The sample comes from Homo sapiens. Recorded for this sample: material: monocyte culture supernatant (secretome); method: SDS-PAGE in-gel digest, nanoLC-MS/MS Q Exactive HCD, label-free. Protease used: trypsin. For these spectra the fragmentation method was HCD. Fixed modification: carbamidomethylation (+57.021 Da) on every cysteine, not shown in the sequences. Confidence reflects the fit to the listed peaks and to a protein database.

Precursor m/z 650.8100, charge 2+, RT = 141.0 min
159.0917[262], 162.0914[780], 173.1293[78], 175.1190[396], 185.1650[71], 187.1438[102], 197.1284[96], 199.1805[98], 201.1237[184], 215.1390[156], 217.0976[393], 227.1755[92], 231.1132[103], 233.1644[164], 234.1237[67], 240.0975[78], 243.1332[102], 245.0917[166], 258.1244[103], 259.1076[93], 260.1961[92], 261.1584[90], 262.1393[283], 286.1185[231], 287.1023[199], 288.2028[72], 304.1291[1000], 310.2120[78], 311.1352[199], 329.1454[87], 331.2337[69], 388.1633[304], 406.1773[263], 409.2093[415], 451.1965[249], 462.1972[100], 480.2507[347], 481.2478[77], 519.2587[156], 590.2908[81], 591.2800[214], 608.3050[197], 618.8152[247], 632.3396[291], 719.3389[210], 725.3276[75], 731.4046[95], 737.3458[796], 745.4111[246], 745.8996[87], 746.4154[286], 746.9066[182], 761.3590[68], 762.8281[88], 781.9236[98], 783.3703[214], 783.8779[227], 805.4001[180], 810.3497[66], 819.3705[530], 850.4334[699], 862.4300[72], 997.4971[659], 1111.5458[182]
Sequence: (ac)-FNFLEQAFDK, probability 0.90
Modifications: acetylation on the N-terminus
Calculated mass: 1299.6136 Da
Precursor error: -6.2 ppm
Share of listed intensity explained: 53%
Cleavages seen: 8 of 9
Protein match: BTB/POZ domain-containing protein KCTD12 (KCTD12, Q96CX2)
Position in protein: 274-283
Species: Homo sapiens
Order taken from the database: D9-K10
Fragment ions:
ion	m/z
y2	262.1393
y3	409.2093
y4	480.2507
y5	608.3050
y6	737.3458
y7	850.4334
y8	997.4971
y9	1111.5458
b2	304.1291
b3	451.1965
y5-18	590.2908
y5-17	591.2800
y6-18	719.3389
b2-18	286.1185
b2-17	287.1023
a1	162.0914
int. LE-28	215.1390
int. FL-28	233.1644
int. LE	243.1332
int. FL	261.1584
int. EQA-18	311.1352
int. EQA	329.1454
int. QAFD	462.1972